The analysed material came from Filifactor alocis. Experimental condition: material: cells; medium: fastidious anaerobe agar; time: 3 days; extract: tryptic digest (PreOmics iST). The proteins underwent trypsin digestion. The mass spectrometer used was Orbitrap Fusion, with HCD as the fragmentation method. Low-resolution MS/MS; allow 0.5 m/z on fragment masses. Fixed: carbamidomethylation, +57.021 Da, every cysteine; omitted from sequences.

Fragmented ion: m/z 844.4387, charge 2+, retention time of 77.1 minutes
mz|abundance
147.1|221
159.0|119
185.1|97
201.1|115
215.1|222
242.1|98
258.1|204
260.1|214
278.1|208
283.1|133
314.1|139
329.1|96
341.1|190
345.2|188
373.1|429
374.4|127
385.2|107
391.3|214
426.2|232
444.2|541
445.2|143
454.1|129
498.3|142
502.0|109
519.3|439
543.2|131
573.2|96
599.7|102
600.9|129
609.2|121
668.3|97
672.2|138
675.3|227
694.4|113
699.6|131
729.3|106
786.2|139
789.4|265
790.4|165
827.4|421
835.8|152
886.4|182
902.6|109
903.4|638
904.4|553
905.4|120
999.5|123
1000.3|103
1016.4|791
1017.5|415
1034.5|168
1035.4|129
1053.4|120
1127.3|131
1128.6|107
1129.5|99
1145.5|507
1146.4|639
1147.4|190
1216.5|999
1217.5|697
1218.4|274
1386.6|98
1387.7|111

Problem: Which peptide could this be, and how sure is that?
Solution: VDSGLAELNNGVQLMK [confident]

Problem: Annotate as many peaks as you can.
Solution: 147.1 = y1+; 215.1 = b2+; 260.1 = y2-H2O+; 278.1 = y2+; 341.1 = b4-H2O+; 373.1 = y3-H2O+; 391.3 = y3+; 444.2 = a5+; 454.1 = b5-H2O+; 519.3 = y4+; 543.2 = b6+; 573.2 = y10++; 672.2 = b7+; 675.3 = y6+; 789.4 = y7+; 790.4 = y7+ M+1; 886.4 = y8-NH3+; 903.4 = y8+; 999.5 = y9-NH3+; 1016.4 = y9+; 1017.5 = y9+ M+1; 1053.4 = b11-NH3+; 1145.5 = y10+; 1216.5 = y11+; 1217.5 = y11+ M+1; 1386.6 = y13+

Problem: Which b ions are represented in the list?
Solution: b2, b6 and b7.

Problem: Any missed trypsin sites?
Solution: There are none.

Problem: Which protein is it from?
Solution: fructose-bisphosphate aldolase (HMPREF0389_00042, D6GR38), residues 103 to 118.

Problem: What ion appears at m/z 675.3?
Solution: The identity of the m/z 675.3 peak is y6+: the last 6 residues (GVQLMK), charge 1+.